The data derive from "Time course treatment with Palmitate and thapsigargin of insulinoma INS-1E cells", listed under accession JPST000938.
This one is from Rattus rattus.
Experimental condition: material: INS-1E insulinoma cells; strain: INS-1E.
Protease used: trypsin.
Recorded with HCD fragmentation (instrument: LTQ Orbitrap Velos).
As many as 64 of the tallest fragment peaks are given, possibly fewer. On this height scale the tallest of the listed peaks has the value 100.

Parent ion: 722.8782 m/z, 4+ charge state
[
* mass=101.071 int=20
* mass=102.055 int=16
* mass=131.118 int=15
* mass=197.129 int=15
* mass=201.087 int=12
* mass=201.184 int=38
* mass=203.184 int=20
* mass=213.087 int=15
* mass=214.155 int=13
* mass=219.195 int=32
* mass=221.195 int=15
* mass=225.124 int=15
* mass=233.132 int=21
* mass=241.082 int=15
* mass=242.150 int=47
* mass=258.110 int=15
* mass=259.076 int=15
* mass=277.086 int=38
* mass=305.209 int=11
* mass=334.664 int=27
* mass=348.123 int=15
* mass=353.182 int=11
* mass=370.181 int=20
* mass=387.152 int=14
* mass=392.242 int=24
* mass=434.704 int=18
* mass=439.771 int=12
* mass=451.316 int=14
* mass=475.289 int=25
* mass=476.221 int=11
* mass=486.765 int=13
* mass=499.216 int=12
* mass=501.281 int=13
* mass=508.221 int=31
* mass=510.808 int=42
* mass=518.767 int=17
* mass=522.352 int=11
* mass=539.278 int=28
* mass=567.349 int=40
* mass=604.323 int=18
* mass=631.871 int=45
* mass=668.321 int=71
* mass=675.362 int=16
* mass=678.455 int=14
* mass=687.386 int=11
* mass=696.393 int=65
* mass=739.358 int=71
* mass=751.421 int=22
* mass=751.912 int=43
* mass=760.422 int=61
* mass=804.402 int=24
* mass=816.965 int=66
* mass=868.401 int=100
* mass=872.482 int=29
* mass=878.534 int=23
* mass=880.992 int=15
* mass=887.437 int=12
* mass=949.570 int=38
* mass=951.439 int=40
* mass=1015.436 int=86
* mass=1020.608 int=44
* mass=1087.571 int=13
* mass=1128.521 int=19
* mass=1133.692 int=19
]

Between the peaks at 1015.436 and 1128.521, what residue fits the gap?
The peaks are 113.085 apart, matching leucine or isoleucine (L/I) with residue mass 113.084.

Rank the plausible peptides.
- (itraq8)-SM(ox)EAEM(ox)IQLQEELAAAERAK(itraq8) (0.99)

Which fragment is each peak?
101.071 = immonium Q, 102.055 = immonium E, 201.087 = internal-EA, 214.155 = internal-IQ-CO, 242.150 = internal-IQ, 258.110 = internal-QE, 259.076 = internal-M(ox)E-H2O, 277.086 = internal-M(ox)E, 305.209 = whole tag, 348.123 = internal-M(ox)EA, 387.152 = internal-QEE, 392.242 = b1, 439.771 = y5(2+), 451.316 = y1, 475.289 = y6(2+), 510.808 = y7(2+), 522.352 = y2, 539.278 = b2, 567.349 = y8(2+), 604.323 = b3-CH4SO, 631.871 = y9(2+), 668.321 = b3, 675.362 = b4-CH4SO, 678.455 = y3, 687.386 = y10-H2O(2+), 696.393 = y10(2+), 739.358 = b4, 751.421 = y11-H2O(2+), 751.912 = y11-NH3(2+), 760.422 = y11(2+), 804.402 = b5-CH4SO, 816.965 = y12(2+), 868.401 = b5, 872.482 = y13-NH3(2+), 878.534 = y5, 880.992 = y13(2+), 949.570 = y6, 951.439 = b6-CH4SO, 1015.436 = b6, 1020.608 = y7, 1128.521 = b7, 1133.692 = y8

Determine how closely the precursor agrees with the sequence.
theoretical_mz=722.8793; error=-1.5 ppm.